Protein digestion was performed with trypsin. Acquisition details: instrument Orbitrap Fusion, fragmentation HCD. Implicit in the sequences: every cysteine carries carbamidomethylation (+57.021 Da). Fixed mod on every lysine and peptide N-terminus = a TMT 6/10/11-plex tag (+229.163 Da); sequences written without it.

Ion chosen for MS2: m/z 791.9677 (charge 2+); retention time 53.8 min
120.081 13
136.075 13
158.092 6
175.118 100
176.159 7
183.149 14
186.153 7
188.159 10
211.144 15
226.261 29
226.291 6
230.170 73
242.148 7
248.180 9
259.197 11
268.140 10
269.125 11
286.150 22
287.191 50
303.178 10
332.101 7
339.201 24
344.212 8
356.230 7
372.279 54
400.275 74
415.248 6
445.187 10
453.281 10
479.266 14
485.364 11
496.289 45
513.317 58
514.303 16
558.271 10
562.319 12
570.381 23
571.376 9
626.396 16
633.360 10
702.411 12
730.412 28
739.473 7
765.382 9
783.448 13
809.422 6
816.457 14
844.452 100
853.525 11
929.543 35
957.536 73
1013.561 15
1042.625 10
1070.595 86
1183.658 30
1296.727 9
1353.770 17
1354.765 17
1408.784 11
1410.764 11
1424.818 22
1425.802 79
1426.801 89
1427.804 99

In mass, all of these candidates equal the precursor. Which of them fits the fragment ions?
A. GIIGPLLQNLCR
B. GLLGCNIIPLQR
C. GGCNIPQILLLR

Answer: B
Totals of matched b and y ions: 8 for A, 15 for B and 4 for C.

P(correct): 99%
Identified fragments:
- 158.092: y1-NH3
- 175.118: y1
- 183.149: int. IP-CO
- 211.144: int. IP
- 230.170: cleaved tag
- 242.148: int. LQ
- 259.197: a1
- 286.150: y2-NH3
- 287.191: b1
- 303.178: y2
- 332.101: int. GCN
- 339.201: int. PLQ
- 372.279: a2
- 400.275: b2
- 445.187: int. LGCN
- 485.364: a3
- 496.289: y4-NH3
- 513.317: y4
- 570.381: b4
- 626.396: y5
- 702.411: a5
- 730.412: b5
- 739.473: y6
- 783.448: parent-NH3^2
- 816.457: a6
- 844.452: b6
- 853.525: y7
- 929.543: a7
- 957.536: b7
- 1013.561: y8
- 1183.658: y10
- 1296.727: y11